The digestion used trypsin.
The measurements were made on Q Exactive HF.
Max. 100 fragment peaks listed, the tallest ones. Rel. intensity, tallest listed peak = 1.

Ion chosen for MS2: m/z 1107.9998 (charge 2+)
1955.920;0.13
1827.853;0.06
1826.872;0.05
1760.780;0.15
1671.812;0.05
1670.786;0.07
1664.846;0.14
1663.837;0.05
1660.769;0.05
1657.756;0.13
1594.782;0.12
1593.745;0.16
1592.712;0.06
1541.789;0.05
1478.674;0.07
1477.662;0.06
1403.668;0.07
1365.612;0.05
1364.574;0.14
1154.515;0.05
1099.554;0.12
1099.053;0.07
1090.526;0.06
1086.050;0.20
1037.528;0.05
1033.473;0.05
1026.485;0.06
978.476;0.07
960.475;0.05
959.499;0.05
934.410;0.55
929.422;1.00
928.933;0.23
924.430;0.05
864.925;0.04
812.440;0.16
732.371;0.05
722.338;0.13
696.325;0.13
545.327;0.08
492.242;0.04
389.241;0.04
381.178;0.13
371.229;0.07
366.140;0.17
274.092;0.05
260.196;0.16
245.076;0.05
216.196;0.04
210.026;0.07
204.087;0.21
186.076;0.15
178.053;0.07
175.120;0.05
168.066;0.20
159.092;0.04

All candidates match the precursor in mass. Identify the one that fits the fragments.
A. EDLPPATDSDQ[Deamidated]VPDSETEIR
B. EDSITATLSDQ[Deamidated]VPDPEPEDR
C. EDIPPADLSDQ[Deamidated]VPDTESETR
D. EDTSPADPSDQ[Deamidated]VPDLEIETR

Answer: C (EDIPPADLSDQ[Deamidated]VPDTESETR).

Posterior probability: 95%
Fragment matches: y1 175.12 | b2 245.08 | int. PPAD 381.18 | y4 492.24 | y6 722.34 | y17(2+) 929.42 | y8 934.41 | y9 1033.47 | y12 1364.57 | y13 1477.66 | y13 isotope 1478.67 | y14 1592.71 | y16 1760.78